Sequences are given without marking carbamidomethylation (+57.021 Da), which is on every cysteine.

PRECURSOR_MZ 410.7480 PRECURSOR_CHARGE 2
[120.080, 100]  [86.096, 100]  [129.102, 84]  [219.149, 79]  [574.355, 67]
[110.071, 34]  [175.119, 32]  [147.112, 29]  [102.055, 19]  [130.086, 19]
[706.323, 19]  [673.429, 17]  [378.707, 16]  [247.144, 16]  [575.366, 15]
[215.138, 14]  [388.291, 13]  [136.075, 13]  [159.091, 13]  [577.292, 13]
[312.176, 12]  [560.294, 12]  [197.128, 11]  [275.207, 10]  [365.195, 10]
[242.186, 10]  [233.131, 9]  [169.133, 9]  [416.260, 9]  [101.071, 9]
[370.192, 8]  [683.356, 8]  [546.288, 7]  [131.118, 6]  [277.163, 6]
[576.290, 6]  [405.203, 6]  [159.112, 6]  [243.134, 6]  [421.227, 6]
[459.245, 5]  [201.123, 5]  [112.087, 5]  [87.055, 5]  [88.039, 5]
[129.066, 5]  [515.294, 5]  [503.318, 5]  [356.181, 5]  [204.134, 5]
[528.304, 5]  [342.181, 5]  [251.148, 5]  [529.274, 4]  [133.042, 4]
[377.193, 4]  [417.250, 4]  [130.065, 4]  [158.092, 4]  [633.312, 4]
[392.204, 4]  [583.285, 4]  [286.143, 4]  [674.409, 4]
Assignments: y1 +K (147.112) | y2 +K (275.207) | y3 +L (388.291) | y4 +D (503.318) | y5 +A (574.355) | y6 +V (673.429) | b2 +FV (247.144) | b5 +ADL (546.288) | y1-18 (129.102) | y1-17 (130.086) | a2 (219.149) | int. LK (242.186) | immonium L/I (86.096) | immonium D (88.039) | immonium F (120.080)
Interpretation: FVADLKK, near certain, 99%
Molecular formula: C39H65N9O10
Mass error: -4.9 ppm
Explained intensity: 57%
Cleavages seen: 6 of 6
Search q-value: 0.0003
Neutral mass: 819.481 Da

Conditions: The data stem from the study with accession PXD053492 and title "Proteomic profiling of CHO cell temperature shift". The sample was obtained from Cricetulus griseus. Experimental condition: strain: CHO-K1 (monoclonal antibody producing); material: cells; medium: SFM-II; treatment: temperature shift to 31 °C. Proteins were proteolysed with trypsin. Instrument: Orbitrap Eclipse (fragmentation by HCD).